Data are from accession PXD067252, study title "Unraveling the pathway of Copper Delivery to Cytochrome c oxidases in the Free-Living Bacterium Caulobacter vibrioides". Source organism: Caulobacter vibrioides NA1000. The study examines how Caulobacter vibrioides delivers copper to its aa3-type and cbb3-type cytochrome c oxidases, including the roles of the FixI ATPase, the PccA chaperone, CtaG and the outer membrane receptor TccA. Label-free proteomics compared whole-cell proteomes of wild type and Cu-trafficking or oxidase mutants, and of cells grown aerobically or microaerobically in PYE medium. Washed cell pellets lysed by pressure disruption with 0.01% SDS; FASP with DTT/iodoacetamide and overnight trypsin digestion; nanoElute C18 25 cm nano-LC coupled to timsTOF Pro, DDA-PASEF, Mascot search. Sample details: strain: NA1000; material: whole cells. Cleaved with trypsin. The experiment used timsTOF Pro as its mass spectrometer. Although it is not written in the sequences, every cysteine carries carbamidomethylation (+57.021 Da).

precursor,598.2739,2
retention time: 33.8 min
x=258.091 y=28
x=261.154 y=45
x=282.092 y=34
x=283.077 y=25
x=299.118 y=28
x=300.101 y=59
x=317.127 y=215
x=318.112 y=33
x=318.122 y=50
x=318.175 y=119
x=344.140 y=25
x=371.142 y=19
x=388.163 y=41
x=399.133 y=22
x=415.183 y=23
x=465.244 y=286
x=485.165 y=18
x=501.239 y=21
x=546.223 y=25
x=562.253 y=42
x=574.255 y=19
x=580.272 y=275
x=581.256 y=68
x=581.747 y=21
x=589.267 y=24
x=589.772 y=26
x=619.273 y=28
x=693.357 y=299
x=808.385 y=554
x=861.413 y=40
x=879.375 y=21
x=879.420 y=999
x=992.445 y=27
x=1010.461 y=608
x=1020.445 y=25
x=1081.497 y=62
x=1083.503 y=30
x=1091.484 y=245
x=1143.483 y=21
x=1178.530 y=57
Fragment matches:
261.154 → y3
318.175 → y4
465.244 → y5
580.272 → y6
693.357 → y7
808.385 → y8
879.420 → y9
1010.461 → y10
1081.497 → y11
317.127 → b3
388.163 → b4
861.413 → y9-H2O
992.445 → y10-H2O
299.118 → b3-H2O
300.101 → b3-NH3
371.142 → b4-NH3
589.267 → precursor-H2O²⁺
318.112 → internal MAD
415.183 → internal ADLD
589.772 → precursor-H2O²⁺ 13C
Peptide call: NAMADLDFGGGK (firm, 99%)
Calculated monoisotopic mass: 1194.5339 Da | Explained intensity: 82% | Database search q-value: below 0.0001 | Protein match: Glutamate dehydrogenase/leucine dehydrogenase (CCNA_02164, A0A0H3CBC2) | Residues: 69-80 | Residues whose order the peaks leave open: G10-K12